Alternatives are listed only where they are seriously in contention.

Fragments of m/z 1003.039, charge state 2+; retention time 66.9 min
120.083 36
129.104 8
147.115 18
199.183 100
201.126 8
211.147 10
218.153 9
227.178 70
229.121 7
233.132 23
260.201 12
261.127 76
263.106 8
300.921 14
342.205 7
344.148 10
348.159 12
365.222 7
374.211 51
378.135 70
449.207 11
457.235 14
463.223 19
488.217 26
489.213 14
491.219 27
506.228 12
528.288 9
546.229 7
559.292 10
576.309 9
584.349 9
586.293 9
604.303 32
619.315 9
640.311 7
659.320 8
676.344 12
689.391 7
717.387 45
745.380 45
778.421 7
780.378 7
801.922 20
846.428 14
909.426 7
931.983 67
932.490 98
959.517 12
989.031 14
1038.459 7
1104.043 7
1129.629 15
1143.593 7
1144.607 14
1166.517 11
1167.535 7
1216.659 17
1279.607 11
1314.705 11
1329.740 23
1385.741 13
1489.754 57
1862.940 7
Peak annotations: 129.104 (y1-H2O); 147.115 (y1); 260.201 (y2); 449.207 (b4); 528.288 (y10-NH3^2); 546.229 (b5-NH3); 659.320 (b6-NH3); 676.344 (b6); 717.387 (y7); 846.428 (y8); 959.517 (y9); 1129.629 (y11); 1216.659 (y12); 1329.740 (y13); 1385.741 (b13)
Candidate: STLM[+15.9949]NILSGLLEPTSGDIK
Estimated confidence: 0.99
Formula: C86H149N21O31S
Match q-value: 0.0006
Protein match: ABC transporter ATP-binding protein (RAK27_06520, A0AAW9K4L2)
Location: 38-56
Taxon: Carnobacterium maltaromaticum
Observed mass: 2004.063 Da
Residues whose order the peaks leave open: S1-M4, N5-I6, G9-L10, T14-D17

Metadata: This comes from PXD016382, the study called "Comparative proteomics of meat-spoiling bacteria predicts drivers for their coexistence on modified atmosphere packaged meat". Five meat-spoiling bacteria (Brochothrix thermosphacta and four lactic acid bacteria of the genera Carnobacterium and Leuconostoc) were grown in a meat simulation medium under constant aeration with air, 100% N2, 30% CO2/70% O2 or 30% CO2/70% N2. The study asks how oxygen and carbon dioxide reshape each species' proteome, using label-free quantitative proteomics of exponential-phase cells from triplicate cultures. Sample details: material: bacterial cells; medium: meat simulation medium; time: exponential growth phase. The protease here was trypsin. Measured on Q Exactive HF-X (HCD).